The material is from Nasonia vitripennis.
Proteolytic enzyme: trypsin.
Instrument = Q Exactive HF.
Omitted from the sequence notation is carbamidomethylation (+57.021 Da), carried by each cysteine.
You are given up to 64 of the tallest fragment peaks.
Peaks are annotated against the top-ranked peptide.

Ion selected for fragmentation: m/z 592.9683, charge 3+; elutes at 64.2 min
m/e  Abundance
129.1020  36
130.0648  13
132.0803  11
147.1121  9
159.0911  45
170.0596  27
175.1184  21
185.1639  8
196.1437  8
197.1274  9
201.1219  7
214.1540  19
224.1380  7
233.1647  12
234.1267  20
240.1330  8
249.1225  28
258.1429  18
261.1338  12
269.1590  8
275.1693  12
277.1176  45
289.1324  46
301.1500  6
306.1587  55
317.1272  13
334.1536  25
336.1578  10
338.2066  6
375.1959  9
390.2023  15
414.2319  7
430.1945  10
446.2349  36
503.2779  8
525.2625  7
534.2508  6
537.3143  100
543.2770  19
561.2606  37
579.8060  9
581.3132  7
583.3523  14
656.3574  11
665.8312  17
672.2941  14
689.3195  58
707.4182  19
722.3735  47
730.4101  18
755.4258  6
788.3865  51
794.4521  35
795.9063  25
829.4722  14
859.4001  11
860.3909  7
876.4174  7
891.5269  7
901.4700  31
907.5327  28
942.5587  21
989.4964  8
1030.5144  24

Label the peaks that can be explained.
175.1184: y1 +R
375.1959: y3 +AE
446.2349: y4 +A
561.2606: y5 +D
689.3195: y6 +Q
788.3865: y7 +V
901.4700: y8 +I
1030.5144: y9 +E
579.8060: y10++ +K
665.8312: y12++ +GD
722.3735: y13++ +L
795.9063: y14++ +F
334.1536: b2 +WF
876.4174: b7
989.4964: b8 +I
672.2941: y6-NH3
336.1578: y6-H2O++
859.4001: b7-NH3
306.1587: a2
240.1330: internal KE-H2O
258.1429: internal KE
301.1500: internal GDK
414.2319: internal LGDK
430.1945: internal GDKE
159.0911: W immonium

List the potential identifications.
WFLGDKEIVQDAAER
Conf.: 0.99